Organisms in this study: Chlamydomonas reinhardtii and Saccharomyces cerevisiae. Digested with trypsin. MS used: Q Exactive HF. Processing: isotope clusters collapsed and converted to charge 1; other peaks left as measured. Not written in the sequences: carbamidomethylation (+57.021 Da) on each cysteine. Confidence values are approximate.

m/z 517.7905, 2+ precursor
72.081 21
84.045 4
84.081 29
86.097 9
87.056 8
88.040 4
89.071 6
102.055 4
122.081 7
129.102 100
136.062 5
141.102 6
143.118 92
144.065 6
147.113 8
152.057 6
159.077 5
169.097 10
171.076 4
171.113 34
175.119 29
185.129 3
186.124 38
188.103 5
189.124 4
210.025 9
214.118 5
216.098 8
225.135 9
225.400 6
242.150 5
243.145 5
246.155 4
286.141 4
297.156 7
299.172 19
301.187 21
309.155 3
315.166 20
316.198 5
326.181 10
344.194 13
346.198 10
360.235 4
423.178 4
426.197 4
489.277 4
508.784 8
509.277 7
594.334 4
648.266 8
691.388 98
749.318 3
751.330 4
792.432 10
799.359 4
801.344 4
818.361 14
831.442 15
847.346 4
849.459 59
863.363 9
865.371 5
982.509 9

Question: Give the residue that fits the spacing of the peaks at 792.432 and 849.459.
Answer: The gap equals 57.027 and corresponds to glycine (G), which has a residue mass of 57.021.

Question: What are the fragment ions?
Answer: 84.081: immonium K-NH3, 169.097: b2-NH3, 175.119: y1, 186.124: b2, 225.135: b3-H2O, 243.145: b3, 286.141: int(TPS), 316.198: a4, 326.181: b4-H2O, 344.194: b4, 346.198: y6^2+, 360.235: y3, 489.277: y9^2+, 508.784: parent-H2O^2+, 509.277: parent-NH3^2+, 594.334: y5, 691.388: y6, 792.432: y7, 831.442: y8-H2O, 849.459: y8

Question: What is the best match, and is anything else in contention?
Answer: GKGTPSFGKR (prob. 99%)